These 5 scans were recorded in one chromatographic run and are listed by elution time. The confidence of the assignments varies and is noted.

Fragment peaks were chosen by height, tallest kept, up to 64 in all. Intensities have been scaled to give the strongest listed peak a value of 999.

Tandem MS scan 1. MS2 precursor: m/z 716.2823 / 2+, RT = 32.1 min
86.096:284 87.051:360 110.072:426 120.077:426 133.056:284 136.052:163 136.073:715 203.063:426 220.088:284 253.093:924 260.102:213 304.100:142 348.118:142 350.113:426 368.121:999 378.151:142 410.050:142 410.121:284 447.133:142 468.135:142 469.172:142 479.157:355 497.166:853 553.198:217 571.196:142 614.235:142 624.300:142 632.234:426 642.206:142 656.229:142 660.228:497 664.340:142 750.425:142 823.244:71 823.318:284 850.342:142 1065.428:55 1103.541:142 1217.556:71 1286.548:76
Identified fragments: none made
Putative peptide: unassigned

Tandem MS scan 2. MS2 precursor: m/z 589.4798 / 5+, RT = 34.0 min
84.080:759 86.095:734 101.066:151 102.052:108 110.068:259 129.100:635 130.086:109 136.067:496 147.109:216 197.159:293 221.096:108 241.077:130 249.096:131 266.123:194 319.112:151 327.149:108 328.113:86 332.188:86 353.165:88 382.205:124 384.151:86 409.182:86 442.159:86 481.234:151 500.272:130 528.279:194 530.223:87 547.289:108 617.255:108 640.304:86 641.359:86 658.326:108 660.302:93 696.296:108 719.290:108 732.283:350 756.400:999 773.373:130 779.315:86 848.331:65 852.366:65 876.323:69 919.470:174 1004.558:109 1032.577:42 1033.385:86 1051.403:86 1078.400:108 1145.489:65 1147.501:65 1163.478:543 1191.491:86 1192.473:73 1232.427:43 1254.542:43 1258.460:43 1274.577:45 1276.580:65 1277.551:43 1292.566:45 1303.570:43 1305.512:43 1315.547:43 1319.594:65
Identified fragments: none made
Putative peptide: no reliable match

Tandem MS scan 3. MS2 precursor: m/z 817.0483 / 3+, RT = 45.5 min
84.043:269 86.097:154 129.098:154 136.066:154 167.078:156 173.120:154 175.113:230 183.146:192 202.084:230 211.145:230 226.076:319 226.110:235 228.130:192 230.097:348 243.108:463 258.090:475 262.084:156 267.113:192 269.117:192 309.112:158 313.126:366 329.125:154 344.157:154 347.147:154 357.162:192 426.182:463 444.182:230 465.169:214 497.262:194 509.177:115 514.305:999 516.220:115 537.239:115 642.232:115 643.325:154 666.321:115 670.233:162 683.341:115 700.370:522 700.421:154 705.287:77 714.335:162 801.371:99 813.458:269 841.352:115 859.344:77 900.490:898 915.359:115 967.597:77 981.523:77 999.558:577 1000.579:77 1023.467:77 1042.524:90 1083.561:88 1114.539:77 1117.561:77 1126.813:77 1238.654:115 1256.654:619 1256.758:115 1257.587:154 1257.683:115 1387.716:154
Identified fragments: none made
Putative peptide: unassigned
Seems to contain ions of: SNQNTC[+57.0215]INQMPC[+57.0215]VSLGEPIER, charge 3, m/z 816.38; its peaks: 202.084 [b2]; 444.182 [b4]; 514.305 [y4]; 700.370 [y6]; 813.458 [y7]; 900.490 [y8]; 999.558 [y9]

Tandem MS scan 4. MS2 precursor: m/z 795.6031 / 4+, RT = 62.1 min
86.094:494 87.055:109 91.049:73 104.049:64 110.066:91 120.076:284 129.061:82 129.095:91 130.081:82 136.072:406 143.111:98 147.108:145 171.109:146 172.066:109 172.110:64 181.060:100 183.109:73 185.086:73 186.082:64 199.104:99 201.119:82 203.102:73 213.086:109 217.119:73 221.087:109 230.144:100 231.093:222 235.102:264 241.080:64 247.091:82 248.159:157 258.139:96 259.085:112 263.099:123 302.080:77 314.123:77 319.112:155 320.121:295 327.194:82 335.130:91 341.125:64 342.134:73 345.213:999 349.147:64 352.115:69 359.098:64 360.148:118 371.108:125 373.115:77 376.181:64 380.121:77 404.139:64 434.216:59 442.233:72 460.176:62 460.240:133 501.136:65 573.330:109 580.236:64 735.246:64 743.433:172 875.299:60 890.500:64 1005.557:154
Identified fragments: none made
Putative peptide: not identified

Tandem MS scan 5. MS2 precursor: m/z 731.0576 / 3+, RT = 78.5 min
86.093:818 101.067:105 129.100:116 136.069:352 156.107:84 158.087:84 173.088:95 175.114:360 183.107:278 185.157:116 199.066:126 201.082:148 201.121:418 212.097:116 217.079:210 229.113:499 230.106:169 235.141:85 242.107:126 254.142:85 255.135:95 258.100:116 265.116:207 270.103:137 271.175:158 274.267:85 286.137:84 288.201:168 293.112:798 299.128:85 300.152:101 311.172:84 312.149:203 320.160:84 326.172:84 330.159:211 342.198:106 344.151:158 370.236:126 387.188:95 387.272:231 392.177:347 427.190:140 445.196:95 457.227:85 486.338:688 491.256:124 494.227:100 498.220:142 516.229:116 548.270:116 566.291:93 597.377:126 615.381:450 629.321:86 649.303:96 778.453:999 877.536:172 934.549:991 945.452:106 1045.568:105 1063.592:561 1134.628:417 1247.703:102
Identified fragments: 86.093 [a1]; 158.087 [y1-NH3]; 175.114 [y1]; 217.079 [internal DT]; 265.116 [internal YE-CO]; 271.175 [y2-NH3]; 286.137 [internal EGV]; 288.201 [y2]; 293.112 [internal YE]; 320.160 [internal GVY]; 370.236 [y3-NH3]; 387.272 [y3]; 392.177 [internal VYE]; 486.338 [y4]; 491.256 [internal VYEV]; 597.377 [y5-H2O]; 615.381 [y5]; 778.453 [y6]; 877.536 [y7]; 934.549 [y8]; 1045.568 [y9-H2O]; 1063.592 [y9]; 1134.628 [y10]; 1247.703 [y11]
Putative peptide: LNLDTASTQLAEGVYEVVLR [0.99]
Monoisotopic mass: 2190.1532 Da; Precursor error: -1.0 ppm; Cleavages seen: 11 of 19

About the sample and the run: Protease for the digest: trypsin.